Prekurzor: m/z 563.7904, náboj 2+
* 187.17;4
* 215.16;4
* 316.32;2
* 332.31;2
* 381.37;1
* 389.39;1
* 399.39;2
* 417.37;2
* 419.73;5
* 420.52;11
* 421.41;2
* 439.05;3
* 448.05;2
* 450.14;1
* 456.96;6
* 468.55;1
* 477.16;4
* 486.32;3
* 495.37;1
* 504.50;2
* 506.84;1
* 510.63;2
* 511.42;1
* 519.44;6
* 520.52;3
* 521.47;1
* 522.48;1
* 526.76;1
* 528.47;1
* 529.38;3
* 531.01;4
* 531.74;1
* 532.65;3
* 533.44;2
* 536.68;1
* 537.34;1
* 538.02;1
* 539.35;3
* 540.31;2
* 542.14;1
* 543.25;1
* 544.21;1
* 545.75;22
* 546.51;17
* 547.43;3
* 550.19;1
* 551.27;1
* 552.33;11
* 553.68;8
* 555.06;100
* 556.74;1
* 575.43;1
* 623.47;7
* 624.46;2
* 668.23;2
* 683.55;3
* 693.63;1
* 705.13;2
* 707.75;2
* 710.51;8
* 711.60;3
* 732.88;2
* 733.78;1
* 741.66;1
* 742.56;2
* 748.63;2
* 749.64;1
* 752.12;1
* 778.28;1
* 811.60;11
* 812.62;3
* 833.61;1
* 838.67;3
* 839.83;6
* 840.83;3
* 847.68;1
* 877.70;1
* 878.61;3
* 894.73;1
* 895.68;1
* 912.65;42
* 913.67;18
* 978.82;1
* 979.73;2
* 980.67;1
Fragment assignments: 555.06: precursor-18^2 | 912.65: y9 | 913.67: y9 isotope | 552.33: y5 | 811.60: y8 | 710.51: y7 | 623.47: y6 | 456.96: y9^2 | 215.16: b2 | 187.17: a2 | 711.60: y7 isotope | 812.62: y8 isotope | 486.32: b5-18 | 399.39: b4-18 | 316.32: b3 | 504.50: b5 | 624.46: y6 isotope
Candidate: TLTTSAGNSFK
Conf.: 0.99
Modifications: none; Molecular formula: C48H79N13O18; Theoretical neutral mass: 1125.5666 Da; Mass error: -0.3 ppm; Share of listed intensity explained: 56%; Backbone bonds with an ion: 5 of 10; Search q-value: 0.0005

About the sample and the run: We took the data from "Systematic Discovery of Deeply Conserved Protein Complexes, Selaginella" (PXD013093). The biological material was derived from Selaginella moellendorffii. Sample conditions: run type: fraction series; material: green tissue; extract: native protein extract, size exclusion chromatography; fraction: SEC fraction 23. Proteins were subjected to digestion with trypsin. Acquisition instrument: Orbitrap Fusion Lumos. MS2 resolution: low (0.5 m/z tolerance).